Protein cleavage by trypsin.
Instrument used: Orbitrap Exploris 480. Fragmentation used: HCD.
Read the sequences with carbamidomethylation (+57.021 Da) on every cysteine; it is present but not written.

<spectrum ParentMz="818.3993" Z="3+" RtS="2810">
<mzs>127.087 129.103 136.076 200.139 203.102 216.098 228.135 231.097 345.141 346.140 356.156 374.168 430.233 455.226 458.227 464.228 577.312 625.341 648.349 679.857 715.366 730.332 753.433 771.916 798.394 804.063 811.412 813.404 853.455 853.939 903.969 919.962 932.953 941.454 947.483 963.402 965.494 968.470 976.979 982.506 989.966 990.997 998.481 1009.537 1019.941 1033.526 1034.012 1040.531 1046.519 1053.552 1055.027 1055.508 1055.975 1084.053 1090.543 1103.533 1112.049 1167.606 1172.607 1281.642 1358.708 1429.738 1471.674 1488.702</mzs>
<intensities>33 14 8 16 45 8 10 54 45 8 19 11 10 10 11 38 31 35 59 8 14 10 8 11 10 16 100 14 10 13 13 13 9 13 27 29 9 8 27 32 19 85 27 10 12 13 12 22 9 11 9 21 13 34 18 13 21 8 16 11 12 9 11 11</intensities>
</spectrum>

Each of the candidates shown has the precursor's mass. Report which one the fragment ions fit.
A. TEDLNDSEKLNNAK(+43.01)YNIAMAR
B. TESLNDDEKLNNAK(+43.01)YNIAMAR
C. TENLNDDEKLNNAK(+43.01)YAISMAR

Choice C, TENLNDDEKLNNAK(+43.01)YAISMAR. b and y ions matched to peaks: 3 for A, 3 for B and 16 for C.

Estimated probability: 90%
Fragment matches: 464.23 y(4), 577.31 y(5) +I, 648.35 y(6) +A, 811.41 y(7) +Y, 982.51 y(8) +K(+43.01), 1053.55 y(9) +A, 1167.61 y(10) +N, 1281.64 y(11) +N, 941.45 y(16) 2+, 998.48 y(17) 2+ +N, 1055.03 y(18) 2+ +L, 1112.05 y(19) 2+ +N, 231.10 b(2) +TE, 345.14 b(3) +N, 458.23 b(4) +L, 1471.67 b(13), 965.49 y(8)-NH3, 932.95 y(16)-NH3 2+, 989.97 y(17)-NH3 2+, 1046.52 y(18)-NH3 2+, 1103.53 y(19)-NH3 2+, 203.10 a(2), 430.23 a(4), 200.14 int(NL-CO), 228.14 int(NL), 136.08 imm Y